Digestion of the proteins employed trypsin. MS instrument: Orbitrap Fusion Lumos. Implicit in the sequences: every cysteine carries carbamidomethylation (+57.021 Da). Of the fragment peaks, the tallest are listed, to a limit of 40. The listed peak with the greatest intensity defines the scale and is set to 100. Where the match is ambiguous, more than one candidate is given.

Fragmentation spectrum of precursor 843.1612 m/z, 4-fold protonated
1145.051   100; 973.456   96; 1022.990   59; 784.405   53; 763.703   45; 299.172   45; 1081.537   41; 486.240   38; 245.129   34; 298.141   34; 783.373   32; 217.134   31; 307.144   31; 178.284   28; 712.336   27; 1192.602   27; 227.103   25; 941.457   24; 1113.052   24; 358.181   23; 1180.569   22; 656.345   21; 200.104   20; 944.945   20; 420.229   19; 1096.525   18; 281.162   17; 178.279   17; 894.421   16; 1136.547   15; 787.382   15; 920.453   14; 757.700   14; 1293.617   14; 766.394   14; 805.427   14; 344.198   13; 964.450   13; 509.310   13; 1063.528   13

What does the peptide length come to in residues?
32 amino acid residues.

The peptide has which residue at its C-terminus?
K (lysine).

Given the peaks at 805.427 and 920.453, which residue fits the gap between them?
That is a gap of 115.026, so it matches aspartate (D) (residue mass 115.027).

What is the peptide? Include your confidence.
QAVPLM[Oxidation]QPEAPFVGTGM[Oxidation]EYVSGKDSGAAVICK, probability 99%

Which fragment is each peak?
200.10 b2, 217.13 internal-PF-CO, 227.10 internal-PE, 245.13 internal-PF, 281.16 b3-H2O, 298.14 internal-PEA, 299.17 b3, 307.14 y2, 344.20 internal-PFV, 358.18 internal-PLM[Oxidation], 420.23 y3, 486.24 internal-PLM[Oxidation]Q, 509.31 b5, 656.35 b6, 712.34 internal-PLM[Oxidation]QPE, 763.70 y22^3, 766.39 b7-H2O, 784.41 b7, 787.38 y23^3, 805.43 y8, 894.42 y17^2, 920.45 y9, 941.46 y19-CH4SO^2, 944.95 y18^2, 964.45 y19-H2O^2, 973.46 y19^2, 1022.99 y20^2, 1063.53 b10-H2O, 1081.54 b10, 1096.53 y21^2, 1113.05 y22-CH4SO^2, 1136.55 y22-NH3^2, 1145.05 y22^2, 1180.57 y23^2, 1192.60 y12, 1293.62 y25^2

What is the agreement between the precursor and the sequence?
Error in ppm: +2.0 (calculated m/z 843.1595).

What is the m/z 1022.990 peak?
m/z 1022.990 is identified as y20^2, representing the last 20 residues (VGTGMEYVSGKDSGAAVICK), charge 2+.